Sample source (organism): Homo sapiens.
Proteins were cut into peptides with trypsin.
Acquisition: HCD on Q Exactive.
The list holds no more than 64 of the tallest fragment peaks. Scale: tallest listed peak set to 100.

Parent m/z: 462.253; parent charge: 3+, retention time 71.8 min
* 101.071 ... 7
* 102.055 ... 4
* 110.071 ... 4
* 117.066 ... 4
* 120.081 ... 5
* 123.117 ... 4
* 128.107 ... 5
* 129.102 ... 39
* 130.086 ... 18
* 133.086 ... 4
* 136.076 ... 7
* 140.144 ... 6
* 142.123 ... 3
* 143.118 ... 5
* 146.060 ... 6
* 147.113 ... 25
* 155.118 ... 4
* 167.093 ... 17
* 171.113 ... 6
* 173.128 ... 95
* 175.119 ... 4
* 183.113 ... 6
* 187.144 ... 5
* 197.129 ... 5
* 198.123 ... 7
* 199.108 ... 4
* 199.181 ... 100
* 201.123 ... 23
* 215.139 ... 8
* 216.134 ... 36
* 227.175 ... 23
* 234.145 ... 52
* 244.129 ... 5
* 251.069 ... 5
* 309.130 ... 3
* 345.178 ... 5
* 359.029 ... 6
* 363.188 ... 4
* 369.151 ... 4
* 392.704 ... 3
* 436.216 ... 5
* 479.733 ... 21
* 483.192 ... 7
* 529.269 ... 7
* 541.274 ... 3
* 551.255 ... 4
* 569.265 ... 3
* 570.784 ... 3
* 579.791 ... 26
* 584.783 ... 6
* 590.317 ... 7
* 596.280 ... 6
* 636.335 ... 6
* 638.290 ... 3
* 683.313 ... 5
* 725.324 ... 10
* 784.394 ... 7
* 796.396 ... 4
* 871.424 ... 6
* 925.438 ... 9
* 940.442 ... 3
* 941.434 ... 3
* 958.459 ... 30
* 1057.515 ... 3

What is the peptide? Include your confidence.
#1 LLTVSSH(cam)NLESK (fairly confident)

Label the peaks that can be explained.
147.11 (y1), 234.15 (y2), 363.19 (y3), 590.32 (y5), 784.39 (y6), 392.70 (y6^2+), 871.42 (y7), 436.22 (y7^2+), 958.46 (y8), 479.73 (y8^2+), 1057.52 (y9), 529.27 (y9^2+), 579.79 (y10^2+), 636.34 (y11^2+), 227.18 (b2), 129.10 (y1-H2O), 130.09 (y1-NH3), 216.13 (y2-H2O), 345.18 (y3-H2O), 940.44 (y8-H2O), 941.43 (y8-NH3), 570.78 (y10-H2O^2+), 199.18 (a2), 173.13 (int. TV-CO), 183.11 (int. TV-H2O), 187.14 (int. LT-CO), 197.13 (int. LT-H2O), 201.12 (int. TV), 215.14 (int. LT), 309.13 (int. H(cam)N), 369.15 (int. SSH(cam)), 483.19 (int. SSH(cam)N), 551.26 (int. H(cam)NLE), 102.06 (E immonium), 110.07 (H immonium)

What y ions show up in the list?
y1, y2, y3, y5, y6, y7, y8, y9, y10 and y11.

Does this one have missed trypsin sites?
Missed sites: 0.